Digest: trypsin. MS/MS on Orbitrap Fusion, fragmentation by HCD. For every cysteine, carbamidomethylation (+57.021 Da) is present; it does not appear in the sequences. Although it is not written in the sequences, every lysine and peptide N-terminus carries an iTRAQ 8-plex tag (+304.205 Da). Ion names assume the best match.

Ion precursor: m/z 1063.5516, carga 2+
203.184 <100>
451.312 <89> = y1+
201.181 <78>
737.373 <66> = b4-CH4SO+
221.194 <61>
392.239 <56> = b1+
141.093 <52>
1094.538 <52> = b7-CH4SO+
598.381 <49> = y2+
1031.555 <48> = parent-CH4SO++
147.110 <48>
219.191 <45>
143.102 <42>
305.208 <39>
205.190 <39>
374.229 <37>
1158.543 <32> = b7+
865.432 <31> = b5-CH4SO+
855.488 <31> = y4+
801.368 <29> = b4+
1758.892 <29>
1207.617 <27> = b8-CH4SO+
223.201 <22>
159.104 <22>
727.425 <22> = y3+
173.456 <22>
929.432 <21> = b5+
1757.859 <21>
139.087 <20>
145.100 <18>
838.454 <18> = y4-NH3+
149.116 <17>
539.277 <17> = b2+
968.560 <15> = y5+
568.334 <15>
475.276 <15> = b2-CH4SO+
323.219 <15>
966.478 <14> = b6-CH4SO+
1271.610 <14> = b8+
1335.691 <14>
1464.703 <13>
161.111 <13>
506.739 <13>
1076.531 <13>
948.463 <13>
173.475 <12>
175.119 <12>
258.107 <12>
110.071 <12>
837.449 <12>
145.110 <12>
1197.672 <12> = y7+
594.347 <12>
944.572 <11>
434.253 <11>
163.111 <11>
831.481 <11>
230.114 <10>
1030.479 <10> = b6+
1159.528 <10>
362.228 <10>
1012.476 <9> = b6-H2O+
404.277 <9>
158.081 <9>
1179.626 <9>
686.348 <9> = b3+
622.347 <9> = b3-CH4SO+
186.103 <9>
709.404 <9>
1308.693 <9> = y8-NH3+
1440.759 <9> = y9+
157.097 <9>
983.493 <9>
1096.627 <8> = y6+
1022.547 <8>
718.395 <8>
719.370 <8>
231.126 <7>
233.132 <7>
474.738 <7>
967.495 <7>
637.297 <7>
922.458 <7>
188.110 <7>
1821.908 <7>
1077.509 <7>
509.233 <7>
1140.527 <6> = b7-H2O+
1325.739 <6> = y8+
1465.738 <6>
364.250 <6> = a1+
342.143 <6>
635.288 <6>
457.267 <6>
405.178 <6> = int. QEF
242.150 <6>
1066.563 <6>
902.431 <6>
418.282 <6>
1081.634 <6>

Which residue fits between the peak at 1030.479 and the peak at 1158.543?
Gap of 128.064 observed, consistent with residue mass 128.059 for glutamine (Q).

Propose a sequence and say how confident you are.
SM[Oxidation]FDQTQIQEFK
Conf.: 99%
Other contenders: -

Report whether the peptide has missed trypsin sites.
No site was missed.

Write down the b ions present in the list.
b1, b2, b3, b4, b5, b6, b7 and b8.

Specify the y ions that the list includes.
y1, y2, y3, y4, y5, y6, y7, y8 and y9.